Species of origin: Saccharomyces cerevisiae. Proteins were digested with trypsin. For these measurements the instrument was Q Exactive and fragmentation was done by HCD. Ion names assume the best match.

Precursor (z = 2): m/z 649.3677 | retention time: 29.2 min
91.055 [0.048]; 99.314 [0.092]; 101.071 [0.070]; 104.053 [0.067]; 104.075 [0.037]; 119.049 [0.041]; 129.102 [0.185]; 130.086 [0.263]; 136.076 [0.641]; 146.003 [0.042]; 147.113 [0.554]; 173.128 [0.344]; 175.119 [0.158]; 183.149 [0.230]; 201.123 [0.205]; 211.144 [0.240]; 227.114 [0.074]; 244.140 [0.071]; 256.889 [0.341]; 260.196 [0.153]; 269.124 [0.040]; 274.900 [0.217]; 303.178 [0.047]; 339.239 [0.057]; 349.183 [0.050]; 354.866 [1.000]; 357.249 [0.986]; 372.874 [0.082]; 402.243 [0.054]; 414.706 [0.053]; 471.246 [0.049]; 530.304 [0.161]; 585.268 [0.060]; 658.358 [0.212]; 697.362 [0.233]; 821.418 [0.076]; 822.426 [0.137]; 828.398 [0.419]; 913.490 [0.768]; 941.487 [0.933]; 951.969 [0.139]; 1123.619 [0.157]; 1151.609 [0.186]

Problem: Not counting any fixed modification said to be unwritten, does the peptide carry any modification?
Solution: None.

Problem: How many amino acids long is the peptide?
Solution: 11 residues in total.

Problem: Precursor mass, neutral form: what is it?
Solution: (m/z − 1.00728) × 2 = 1296.721 Da.

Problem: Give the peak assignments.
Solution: 147.11 y1, 260.20 y2, 357.25 y3, 244.14 b2, 697.36 b6, 349.18 b6²⁺, 828.40 b7, 414.71 b7²⁺, 941.49 b8, 471.25 b8²⁺, 1151.61 b10, 129.10 y1-H2O, 130.09 y1-NH3, 339.24 y3-H2O, 227.11 b2-NH3, 913.49 a8, 1123.62 a10, 183.15 IP-CO internal, 211.14 IP internal, 585.27 PVQEM internal, 101.07 Imm-Q, 104.05 Imm-M

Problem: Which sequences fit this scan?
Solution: SRPVQEMIPLK
Confidence: 0.99

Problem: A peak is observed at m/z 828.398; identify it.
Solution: The peak at m/z 828.398 belongs to b7, i.e. the first 7 residues (SRPVQEM), charge 1+.

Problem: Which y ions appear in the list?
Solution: y1, y2 and y3.

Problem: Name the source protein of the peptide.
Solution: General negative regulator of transcription subunit 1 (CDC39, P25655), residues 755 to 765.

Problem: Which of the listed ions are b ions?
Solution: b2, b6, b7, b8 and b10.